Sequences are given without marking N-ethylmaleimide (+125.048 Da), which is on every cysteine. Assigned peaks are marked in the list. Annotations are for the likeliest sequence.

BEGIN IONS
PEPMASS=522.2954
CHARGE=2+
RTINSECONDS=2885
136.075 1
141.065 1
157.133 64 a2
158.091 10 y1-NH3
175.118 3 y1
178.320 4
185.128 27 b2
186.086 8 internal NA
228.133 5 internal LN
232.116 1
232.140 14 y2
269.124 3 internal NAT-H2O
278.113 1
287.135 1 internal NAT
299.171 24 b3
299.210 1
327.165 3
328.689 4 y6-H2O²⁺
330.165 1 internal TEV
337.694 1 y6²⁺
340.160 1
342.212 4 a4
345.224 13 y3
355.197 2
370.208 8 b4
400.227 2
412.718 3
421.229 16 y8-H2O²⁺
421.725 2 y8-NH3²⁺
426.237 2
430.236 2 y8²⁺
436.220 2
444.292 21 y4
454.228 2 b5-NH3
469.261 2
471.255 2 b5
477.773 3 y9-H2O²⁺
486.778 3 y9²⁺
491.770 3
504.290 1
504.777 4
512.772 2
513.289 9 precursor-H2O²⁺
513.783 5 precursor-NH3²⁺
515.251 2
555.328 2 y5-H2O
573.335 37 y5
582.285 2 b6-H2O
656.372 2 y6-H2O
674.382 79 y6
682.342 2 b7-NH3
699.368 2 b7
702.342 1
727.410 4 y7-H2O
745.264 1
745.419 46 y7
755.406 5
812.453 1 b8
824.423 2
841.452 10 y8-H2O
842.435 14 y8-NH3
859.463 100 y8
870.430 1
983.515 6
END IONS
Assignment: ALNATEVLGR, 0.99
Calculated monoisotopic mass: 1042.5771 Da; Mass error: -0.8 ppm; Bond coverage: 9 of 9; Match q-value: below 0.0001; Termini: one end was not made by the enzyme

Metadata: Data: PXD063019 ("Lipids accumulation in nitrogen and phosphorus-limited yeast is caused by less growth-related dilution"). The study covers Yarrowia lipolytica and Rhodotorula toruloides. The sample: strain: IFO0880; material: cells; method: label-free data-dependent acquisition, Orbitrap Fusion Lumos. Protease: trypsin. Fragmentation | HCD.